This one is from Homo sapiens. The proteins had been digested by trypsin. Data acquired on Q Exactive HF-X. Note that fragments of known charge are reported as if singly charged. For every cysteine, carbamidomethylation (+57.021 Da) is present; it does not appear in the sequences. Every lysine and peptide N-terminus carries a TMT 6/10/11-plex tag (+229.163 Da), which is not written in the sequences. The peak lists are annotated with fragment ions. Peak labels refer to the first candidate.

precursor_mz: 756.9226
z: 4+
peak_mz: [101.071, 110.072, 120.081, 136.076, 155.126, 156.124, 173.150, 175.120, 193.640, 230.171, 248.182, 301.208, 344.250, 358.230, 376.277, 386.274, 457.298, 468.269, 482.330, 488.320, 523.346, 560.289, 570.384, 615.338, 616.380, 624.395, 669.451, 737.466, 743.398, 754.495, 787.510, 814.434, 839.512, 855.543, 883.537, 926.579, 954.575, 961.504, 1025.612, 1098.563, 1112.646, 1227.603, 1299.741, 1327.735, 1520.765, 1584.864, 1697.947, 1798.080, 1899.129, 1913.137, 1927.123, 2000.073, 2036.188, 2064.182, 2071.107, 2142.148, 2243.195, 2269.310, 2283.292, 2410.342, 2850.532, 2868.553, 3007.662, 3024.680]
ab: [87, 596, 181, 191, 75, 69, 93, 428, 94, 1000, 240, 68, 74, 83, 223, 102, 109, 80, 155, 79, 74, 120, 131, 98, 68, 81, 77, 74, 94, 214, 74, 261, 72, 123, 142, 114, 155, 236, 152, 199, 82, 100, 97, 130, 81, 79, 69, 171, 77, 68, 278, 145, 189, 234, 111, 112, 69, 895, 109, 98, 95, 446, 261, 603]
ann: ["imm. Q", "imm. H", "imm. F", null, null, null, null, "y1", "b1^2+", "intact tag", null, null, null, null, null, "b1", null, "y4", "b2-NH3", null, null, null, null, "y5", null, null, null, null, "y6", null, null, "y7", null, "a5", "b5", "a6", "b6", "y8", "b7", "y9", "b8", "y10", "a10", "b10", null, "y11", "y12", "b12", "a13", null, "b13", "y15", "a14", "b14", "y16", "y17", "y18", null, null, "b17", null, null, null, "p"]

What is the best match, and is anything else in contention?
RIPWTAASSQLKEHFAQFGHVR (very strong)

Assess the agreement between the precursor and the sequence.
The theoretical value, m/z 756.9226, yields a relative error of 0.0 ppm.

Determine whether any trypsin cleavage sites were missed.
2 altogether: after R1 and K12.